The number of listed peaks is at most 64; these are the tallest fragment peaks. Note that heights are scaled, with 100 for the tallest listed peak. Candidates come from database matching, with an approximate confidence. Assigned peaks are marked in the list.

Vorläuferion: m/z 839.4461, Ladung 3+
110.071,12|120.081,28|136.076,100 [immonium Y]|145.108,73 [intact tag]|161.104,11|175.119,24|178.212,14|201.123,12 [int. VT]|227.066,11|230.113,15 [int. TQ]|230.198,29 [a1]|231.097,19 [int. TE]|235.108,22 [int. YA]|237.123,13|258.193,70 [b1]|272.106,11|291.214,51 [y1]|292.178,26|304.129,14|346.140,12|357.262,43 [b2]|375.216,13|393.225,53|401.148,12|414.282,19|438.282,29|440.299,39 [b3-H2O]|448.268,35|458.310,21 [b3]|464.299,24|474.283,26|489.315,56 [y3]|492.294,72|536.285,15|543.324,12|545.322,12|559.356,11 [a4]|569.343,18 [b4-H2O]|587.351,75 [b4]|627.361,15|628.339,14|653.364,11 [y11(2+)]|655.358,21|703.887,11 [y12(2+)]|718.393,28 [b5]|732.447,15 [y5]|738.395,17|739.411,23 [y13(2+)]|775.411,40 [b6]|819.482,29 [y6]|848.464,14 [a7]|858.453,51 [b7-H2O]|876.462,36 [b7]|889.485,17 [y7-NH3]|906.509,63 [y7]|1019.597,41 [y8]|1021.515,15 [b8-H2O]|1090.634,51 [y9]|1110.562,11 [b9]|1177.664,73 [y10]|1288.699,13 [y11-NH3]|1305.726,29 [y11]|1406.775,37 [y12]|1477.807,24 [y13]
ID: [+144.1021]-LVTEMGTYATQSALSSSRPTK[+144.1021] (0.99)
Molecular formula: C102[13C]6H182N28[15N]2O36S
Calculated mass: 2515.3196 Da
Precursor error: -1.2 ppm
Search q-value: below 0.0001
From protein: Coatomer subunit beta (Copb1, Q9JIF7)
Residues whose order the peaks leave open: S17-R18, P19-T20

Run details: This one is from Mus musculus. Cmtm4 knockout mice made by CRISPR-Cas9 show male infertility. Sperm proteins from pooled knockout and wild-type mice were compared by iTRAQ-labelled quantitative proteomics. Experimental condition: material: sperm; itraq mix: Cmtm4 knockout and wild type. The digestion used trypsin. The measurements were made on Q Exactive.